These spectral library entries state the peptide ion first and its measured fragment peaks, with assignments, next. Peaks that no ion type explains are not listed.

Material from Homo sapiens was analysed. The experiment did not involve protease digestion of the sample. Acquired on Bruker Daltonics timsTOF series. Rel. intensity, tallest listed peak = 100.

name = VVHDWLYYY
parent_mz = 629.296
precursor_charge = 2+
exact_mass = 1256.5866
	336.196|13 b3
	451.226|13 b4
	637.303|28 b5
	722.385|14 a6
	750.387|100 b6
	913.449|81 b7
	1076.503|20 b8
P(correct): 99%

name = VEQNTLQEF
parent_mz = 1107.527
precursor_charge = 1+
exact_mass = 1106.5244
	357.170|21 b3
	405.170|16 y3-H2O
	423.182|18 y3
	457.233|19 int(QNTL)
	471.215|13 b4
	473.195|10 int(EQNT)
	536.270|16 y4
	554.255|43 b5-H2O
	572.262|79 b5
	637.315|17 y5
	657.349|17 a6
	667.337|75 b6-H2O
	668.319|28 b6-NH3
	685.344|100 b6
	733.354|6 y6-H2O
	751.360|22 y6
	795.395|18 b7-H2O
	796.379|69 b7-NH3
	813.407|89 b7
	861.403|12 y7-H2O
	862.386|24 y7-NH3
	879.417|21 y7
	924.433|7 b8-H2O
	925.418|43 b8-NH3
	942.445|76 b8
	1089.510|21 precursor-H2O
	1090.513|33 precursor-NH3
P(correct): 99%

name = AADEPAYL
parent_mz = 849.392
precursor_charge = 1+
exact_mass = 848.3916
	295.160|26 y2
	332.154|26 int(PAY)
	342.128|7 int(DEP)
	366.190|13 y3
	387.144|12 b4
	463.248|100 y4
	466.184|13 b5-H2O
	484.195|32 b5
	527.237|12 a6
	555.232|46 b6
	690.306|45 a7
	700.288|10 b7-H2O
	707.309|6 y6
	718.297|35 b7
	831.368|11 precursor-H2O
P(correct): 99%

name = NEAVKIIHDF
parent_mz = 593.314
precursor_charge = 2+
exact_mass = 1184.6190
	315.126|6 b3
	414.194|6 b4
	418.165|26 y3
	471.765|8 y8++
	479.260|6 int(IIHD)
	531.255|17 y4
	644.334|10 y5
	655.369|7 b6
	768.461|18 b7
	772.428|30 y6
	871.490|28 y7
	905.530|12 b8
	942.531|24 y8
	1020.541|12 b9
	1071.574|14 y9
	1185.624|100 precursor
P(correct): 99%

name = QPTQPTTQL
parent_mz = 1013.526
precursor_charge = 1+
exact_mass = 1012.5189
	327.159|6 b3
	428.209|6 int(TQPT)
	437.212|3 b4-H2O
	438.196|9 b4-NH3
	455.222|6 b4
	541.291|3 y5-H2O
	559.303|64 y5
	635.299|2 b6-H2O
	636.303|9 b6-NH3
	653.315|3 b6
	669.344|7 y6-H2O
	687.360|8 y6
	736.349|5 b7-H2O
	737.345|9 b7-NH3
	754.372|8 b7
	788.418|3 y7
	864.426|2 b8-H2O
	865.411|4 b8-NH3
	882.428|9 b8
	885.468|3 y8
	995.507|100 precursor-H2O
P(correct): 99%